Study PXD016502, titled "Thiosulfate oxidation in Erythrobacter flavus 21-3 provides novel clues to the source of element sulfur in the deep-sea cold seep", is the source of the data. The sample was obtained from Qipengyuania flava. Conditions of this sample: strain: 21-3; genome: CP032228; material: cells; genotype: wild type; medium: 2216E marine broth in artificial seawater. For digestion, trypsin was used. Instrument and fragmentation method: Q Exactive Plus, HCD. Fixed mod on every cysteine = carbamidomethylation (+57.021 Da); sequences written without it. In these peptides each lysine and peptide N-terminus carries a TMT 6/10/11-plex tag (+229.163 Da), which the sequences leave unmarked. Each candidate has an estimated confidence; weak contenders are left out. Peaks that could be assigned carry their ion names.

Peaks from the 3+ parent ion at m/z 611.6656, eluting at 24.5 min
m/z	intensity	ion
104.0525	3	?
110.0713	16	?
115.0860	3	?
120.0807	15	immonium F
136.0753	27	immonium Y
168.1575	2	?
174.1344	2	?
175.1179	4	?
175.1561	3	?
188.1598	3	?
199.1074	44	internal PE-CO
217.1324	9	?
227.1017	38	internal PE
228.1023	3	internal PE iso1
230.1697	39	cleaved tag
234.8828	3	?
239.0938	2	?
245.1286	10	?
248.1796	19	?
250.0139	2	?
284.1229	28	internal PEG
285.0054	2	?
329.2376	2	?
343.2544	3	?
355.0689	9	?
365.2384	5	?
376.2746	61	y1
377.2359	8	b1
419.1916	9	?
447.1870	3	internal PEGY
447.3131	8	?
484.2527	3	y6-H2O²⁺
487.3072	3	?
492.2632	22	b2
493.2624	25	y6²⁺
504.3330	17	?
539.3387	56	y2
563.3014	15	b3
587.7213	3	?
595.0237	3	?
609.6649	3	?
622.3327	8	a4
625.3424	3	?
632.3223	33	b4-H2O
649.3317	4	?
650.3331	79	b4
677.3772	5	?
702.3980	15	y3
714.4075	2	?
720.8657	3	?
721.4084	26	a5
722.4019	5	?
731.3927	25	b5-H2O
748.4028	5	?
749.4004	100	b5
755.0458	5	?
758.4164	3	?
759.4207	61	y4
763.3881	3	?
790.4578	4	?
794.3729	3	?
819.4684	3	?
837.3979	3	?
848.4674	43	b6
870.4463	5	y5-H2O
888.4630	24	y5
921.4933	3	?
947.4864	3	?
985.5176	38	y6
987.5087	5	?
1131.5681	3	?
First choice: FDASVVPEGYYK
Confidence: firm, 99%
Formula: C81[13C]8H131N15[15N]2O24
Theoretical neutral mass: 1831.9762 Da
Bonds covered: 11 of 11
Neutral mass: 1831.975 Da